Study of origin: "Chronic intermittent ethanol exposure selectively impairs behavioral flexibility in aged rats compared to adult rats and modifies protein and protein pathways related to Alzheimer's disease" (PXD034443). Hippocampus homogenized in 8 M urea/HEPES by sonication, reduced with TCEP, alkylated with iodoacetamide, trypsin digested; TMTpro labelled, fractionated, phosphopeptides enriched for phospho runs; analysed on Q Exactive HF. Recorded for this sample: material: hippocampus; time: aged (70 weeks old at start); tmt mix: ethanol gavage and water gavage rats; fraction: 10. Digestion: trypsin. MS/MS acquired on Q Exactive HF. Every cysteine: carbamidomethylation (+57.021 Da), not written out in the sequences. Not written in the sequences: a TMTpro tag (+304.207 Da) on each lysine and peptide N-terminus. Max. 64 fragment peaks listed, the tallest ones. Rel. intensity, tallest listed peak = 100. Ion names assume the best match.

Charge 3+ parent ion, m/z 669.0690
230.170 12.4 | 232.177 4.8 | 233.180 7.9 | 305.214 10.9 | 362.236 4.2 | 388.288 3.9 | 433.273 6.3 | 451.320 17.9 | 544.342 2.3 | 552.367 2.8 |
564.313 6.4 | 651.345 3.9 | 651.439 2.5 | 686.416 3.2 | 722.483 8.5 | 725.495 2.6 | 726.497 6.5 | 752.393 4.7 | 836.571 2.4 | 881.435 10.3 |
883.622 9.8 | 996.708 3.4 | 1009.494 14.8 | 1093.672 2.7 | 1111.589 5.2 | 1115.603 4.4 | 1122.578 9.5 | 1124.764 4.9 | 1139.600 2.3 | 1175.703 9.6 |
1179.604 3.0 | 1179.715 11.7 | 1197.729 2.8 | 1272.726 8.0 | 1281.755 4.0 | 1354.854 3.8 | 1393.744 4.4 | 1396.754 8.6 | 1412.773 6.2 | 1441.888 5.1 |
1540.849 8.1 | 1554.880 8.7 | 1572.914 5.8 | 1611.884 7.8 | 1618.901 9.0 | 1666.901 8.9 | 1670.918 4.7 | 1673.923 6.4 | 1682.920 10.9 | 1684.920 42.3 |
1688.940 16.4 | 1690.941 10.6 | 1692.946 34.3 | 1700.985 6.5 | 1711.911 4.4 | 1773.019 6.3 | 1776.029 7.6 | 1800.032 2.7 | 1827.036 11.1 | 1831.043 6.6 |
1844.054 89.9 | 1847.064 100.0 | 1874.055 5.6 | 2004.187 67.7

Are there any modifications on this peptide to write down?
No modifications to list.

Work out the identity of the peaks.
451.32 -> y1; 883.62 -> y2; 996.71 -> y3; 1124.76 -> y4; 1354.85 -> y6; 1441.89 -> y7; 1572.91 -> y8; 362.24 -> b1; 433.27 -> b2; 564.31 -> b3; 651.35 -> b4; 752.39 -> b5; 881.44 -> b6; 1009.49 -> b7; 1122.58 -> b8; 1554.88 -> b9; 305.21 -> intact tag

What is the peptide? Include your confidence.
GAMSTEQIKK, very strong

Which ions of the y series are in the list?
y1, y2, y3, y4, y6, y7 and y8.

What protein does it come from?
Alanine--tRNA ligase, cytoplasmic (Aars1, P50475), residues 642 to 651.

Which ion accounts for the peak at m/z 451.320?
For m/z 451.320, the assignment is y1: the last residue (K), charge 1+.